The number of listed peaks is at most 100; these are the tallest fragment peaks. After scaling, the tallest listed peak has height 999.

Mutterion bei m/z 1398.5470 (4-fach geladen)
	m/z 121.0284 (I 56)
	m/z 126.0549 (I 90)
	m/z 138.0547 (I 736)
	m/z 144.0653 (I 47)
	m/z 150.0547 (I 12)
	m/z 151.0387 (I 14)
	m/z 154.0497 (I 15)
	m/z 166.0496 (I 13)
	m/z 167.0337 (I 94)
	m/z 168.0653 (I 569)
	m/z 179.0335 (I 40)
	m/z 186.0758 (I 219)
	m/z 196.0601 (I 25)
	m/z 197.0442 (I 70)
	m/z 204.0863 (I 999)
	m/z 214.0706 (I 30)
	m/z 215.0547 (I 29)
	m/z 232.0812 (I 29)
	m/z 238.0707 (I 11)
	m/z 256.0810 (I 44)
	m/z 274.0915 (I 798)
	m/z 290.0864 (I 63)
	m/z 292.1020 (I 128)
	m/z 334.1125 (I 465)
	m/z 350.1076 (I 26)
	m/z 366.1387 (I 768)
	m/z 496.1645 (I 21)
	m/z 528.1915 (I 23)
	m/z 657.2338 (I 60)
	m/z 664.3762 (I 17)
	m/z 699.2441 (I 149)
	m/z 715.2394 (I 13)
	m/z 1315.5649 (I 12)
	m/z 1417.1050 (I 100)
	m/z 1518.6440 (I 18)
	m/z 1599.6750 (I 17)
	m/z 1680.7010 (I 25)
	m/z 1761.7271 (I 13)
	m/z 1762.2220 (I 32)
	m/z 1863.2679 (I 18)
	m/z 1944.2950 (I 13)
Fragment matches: -
Rank 1: none found
Observed mass: 5590.159 Da

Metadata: Sample: Equus caballus. The study compares the protein composition and the site-specific N-glycosylation of four commercial pregnant mare serum gonadotropin (equine chorionic gonadotropin) products by proteomics. Each product is one run, analysed for protein identification and glycopeptides. Sample conditions: material: pregnant mare serum gonadotropin product; product: company D. Cleaved with trypsin. What were the spectra measured on? Q Exactive.